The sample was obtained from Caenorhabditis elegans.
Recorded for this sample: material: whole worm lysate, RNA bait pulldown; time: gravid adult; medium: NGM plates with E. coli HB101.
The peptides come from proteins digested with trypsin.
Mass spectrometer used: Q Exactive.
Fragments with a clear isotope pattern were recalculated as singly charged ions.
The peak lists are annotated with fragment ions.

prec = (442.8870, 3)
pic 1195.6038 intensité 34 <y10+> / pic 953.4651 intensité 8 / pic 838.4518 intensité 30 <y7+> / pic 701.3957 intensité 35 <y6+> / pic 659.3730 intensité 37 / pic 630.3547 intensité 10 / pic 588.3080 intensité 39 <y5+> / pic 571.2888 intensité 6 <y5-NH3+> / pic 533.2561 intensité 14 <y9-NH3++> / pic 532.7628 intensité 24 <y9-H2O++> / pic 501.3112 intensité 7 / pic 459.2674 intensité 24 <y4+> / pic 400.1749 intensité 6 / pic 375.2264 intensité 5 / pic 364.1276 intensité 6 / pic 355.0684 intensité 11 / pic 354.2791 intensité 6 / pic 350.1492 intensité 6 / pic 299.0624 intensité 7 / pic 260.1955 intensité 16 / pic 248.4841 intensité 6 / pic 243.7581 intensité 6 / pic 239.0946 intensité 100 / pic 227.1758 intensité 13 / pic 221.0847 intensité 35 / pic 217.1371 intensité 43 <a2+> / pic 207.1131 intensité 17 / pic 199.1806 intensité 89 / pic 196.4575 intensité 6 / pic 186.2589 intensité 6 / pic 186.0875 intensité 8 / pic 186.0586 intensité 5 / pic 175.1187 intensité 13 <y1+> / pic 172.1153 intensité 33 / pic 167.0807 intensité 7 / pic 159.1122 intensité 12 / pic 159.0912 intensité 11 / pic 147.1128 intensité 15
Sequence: MLEDHIENLGR
Reliability: confident, 99%
Formula: C55H91N17O19S
Calculated monoisotopic mass: 1325.6398 Da
Organism: Caenorhabditis elegans
Precursor neutral mass: 1325.639 Da